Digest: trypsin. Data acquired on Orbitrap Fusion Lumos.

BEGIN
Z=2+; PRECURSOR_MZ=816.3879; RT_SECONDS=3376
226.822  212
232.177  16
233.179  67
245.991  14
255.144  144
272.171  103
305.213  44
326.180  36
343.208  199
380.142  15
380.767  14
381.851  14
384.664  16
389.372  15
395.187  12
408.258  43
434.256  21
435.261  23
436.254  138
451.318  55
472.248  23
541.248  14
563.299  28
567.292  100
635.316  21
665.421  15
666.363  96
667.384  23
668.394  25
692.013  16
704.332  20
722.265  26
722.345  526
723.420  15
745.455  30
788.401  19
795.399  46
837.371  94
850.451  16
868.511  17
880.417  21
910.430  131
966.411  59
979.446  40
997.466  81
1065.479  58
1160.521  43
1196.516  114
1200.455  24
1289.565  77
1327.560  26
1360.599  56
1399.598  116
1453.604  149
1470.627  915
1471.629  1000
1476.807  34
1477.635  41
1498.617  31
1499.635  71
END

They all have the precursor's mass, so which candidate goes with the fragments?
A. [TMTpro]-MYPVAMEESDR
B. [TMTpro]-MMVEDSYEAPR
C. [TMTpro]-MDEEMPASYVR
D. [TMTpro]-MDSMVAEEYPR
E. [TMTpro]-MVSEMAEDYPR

B. Number of matched b and y ions: 2 for A, 18 for B, 3 for C, 5 for D and 4 for E.

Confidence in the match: 99%
Explained peaks: y6 at 722.345, y3 at 343.208, y2-NH3 at 255.144, b1 at 436.254, b5 at 910.430, y10 at 1196.516, y2 at 272.171, b2 at 567.292, b3 at 666.363, y7 at 837.371, b6 at 997.466, b8 at 1289.565, y8 at 966.411, y9 at 1065.479, b9 at 1360.599, b4 at 795.399, intact tag at 305.213, b7 at 1160.521, a1 at 408.258, b6-H2O at 979.446, y3-NH3 at 326.180, y4 at 472.248, y5 at 635.316, y6-H2O at 704.332, int(SYE) at 380.142